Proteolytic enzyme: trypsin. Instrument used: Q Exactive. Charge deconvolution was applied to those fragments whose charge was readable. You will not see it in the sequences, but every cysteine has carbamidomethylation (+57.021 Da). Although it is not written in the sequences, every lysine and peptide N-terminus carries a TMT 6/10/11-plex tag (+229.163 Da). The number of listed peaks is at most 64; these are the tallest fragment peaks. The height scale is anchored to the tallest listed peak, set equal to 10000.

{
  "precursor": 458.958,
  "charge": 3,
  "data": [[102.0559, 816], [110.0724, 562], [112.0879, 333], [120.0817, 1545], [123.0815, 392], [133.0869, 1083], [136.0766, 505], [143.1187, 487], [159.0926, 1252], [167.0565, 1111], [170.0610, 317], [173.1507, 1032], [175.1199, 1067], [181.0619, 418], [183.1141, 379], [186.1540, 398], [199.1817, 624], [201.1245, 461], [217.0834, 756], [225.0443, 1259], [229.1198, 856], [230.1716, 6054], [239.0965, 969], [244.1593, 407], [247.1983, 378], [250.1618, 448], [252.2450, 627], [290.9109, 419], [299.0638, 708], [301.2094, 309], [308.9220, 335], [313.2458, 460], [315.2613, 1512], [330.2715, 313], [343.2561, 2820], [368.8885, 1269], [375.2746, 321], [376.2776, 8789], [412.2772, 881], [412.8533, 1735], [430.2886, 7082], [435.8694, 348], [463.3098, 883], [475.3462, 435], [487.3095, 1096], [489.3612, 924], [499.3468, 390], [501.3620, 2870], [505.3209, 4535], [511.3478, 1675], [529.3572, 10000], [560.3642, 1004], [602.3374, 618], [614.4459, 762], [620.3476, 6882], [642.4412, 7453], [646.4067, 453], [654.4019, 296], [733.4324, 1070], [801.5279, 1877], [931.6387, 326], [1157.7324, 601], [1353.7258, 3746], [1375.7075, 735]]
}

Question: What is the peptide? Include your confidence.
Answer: {"ISVLIDEK": "near certain"}

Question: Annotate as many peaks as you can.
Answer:
- immonium E, 102.0559
- int(ID-CO), 201.1245
- int(ID), 229.1198
- cleaved tag, 230.1716
- y(2)-H2O++, 244.1593
- a(1)+, 315.2613
- b(1)+, 343.2561
- y(1)+, 376.2776
- b(2)-H2O+, 412.2772
- b(2)+, 430.2886
- y(2)-H2O+, 487.3095
- a(3)+, 501.3620
- y(2)+, 505.3209
- b(3)-H2O+, 511.3478
- b(3)+, 529.3572
- y(3)-H2O+, 602.3374
- a(4)+, 614.4459
- y(3)+, 620.3476
- b(4)+, 642.4412
- y(4)+, 733.4324